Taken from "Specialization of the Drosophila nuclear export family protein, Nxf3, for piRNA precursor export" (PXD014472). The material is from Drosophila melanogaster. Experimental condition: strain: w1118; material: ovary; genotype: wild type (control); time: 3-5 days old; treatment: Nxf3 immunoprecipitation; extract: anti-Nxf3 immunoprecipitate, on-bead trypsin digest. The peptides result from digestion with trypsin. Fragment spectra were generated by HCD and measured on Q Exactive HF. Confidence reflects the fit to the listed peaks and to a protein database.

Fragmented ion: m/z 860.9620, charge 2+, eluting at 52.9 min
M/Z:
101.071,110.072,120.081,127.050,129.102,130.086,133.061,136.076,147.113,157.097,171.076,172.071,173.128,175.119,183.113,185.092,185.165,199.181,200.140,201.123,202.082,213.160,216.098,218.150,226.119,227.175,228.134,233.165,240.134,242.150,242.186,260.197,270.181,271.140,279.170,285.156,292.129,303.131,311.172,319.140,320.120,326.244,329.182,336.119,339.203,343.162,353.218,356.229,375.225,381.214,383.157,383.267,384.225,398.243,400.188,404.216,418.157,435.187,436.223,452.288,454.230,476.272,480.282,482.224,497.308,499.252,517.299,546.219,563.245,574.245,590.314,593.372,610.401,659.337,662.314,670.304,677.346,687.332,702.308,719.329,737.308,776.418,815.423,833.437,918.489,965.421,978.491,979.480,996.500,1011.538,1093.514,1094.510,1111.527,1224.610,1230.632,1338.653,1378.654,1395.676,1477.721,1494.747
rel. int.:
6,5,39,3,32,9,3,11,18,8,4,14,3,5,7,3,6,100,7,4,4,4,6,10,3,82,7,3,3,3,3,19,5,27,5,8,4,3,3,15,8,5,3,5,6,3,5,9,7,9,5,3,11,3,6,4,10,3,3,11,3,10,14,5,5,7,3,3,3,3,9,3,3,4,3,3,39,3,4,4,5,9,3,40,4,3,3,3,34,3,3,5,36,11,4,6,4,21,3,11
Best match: LIVGNLDYGVSNTDIK
Certainty: high, 99%
Modifications: none | Molecular formula: C76H125N19O26 | Theoretical neutral mass: 1719.9043 Da | Matched intensity: 72% | Backbone bonds with an ion: 14 of 15 | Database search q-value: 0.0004 | Taxon: Drosophila melanogaster | Observed mass: 1719.909 Da | Order not fixed by the main ion series: none
Explained peaks: 129.102 is y1-H2O; 130.086 is y1-NH3; 136.076 is Y immonium; 147.113 is y1; 157.097 is int(VG); 172.071 is int(GN); 185.165 is int(IV-CO); 199.181 is a2; 200.140 is int(NL-CO); 202.082 is int(SN); 213.160 is int(IV); 216.098 is int(NT); 227.175 is b2; 228.134 is int(NL); 242.186 is y2-H2O; 260.197 is y2; 270.181 is int(IVG); 271.140 is int(VGN); 285.156 is int(GNL); 303.131 is int(SNT); 326.244 is b3; 336.119 is int(DYG); 343.162 is int(NLD); 375.225 is y3; 383.267 is b4; 384.225 is int(IVGN); 418.157 is int(SNTD); 435.187 is int(DYGV); 476.272 is y4; 480.282 is b5-NH3; 497.308 is b5; 590.314 is y5; 593.372 is b6-NH3; 659.337 is y6-H2O; 677.346 is y6; 776.418 is y7; 815.423 is y8-H2O; 833.437 is y8; 978.491 is y9-H2O; 979.480 is y9-NH3; 996.500 is y9; 1093.514 is y10-H2O; 1094.510 is y10-NH3; 1111.527 is y10; 1224.610 is y11; 1338.653 is y12; 1378.654 is y13-NH3; 1395.676 is y13; 1477.721 is y14-NH3; 1494.747 is y14